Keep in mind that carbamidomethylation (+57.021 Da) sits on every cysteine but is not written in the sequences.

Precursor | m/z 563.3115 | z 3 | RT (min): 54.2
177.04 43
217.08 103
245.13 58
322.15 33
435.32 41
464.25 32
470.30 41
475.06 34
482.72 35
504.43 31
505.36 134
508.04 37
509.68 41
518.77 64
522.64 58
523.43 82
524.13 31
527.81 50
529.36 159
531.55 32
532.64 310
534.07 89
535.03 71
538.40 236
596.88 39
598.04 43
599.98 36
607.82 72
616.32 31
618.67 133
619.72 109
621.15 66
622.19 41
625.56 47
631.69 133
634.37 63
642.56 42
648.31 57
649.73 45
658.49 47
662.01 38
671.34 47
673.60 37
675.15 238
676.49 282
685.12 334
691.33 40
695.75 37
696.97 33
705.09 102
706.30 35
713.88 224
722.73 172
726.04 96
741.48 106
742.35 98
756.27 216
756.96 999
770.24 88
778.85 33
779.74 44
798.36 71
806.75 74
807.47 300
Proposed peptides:
1. MIQNEKKHLILYTG (confident)
Mods: none
Molecular formula: C76H126N20O21S
Calculated mass: 1686.9127 Da
Error: -0.0 ppm
Share of listed intensity explained: 22%
Cleavages seen: 8 of 13
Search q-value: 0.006
Taxon: Schizosaccharomyces pombe
Order taken from the database: M1-I2, N4-E5, K6-H8
Fragment assignments: {"y2": 177.04, "y11++": 658.49, "y12++": 722.73, "b2": 245.13, "b5": 616.32, "b8++": 505.36, "b10++": 618.67, "b11++": 675.15, "b12++": 756.27, "b13+++": 538.40, "y3-H2O": 322.15, "a2": 217.08}

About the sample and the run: The analysed material came from Schizosaccharomyces pombe OY26. Conditions of this sample: strain: oy26; material: whole cell lysate; extract: in-gel digest with AspN. Enzyme: Asp-N. Spectra were acquired by CID fragmentation; the instrument was LTQ Orbitrap Elite. Fragment tolerance: 0.5 m/z.